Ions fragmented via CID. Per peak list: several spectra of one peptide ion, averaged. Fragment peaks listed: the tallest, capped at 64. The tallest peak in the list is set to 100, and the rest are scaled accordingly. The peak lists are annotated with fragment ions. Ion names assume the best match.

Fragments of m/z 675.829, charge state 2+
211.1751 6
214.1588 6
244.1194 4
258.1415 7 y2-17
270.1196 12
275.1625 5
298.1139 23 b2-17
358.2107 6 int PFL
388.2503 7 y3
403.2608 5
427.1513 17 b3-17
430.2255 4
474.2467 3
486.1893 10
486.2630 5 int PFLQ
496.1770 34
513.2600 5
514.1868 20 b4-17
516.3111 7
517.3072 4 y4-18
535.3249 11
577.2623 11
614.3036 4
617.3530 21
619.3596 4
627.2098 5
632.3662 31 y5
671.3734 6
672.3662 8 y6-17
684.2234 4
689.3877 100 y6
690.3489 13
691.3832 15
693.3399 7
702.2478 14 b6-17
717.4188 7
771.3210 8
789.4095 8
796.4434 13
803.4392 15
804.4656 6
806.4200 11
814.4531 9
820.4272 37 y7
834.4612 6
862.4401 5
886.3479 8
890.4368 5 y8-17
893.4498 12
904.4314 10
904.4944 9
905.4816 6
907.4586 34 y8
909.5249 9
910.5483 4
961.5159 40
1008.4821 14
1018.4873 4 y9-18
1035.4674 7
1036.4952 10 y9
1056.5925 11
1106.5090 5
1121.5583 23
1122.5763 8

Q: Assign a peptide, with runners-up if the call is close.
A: QWESMGPFLQK
Certainty: 99%

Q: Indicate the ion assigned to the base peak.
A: m/z 689.3877 is due to y6, that is, the last 6 residues (GPFLQK), charge 1+.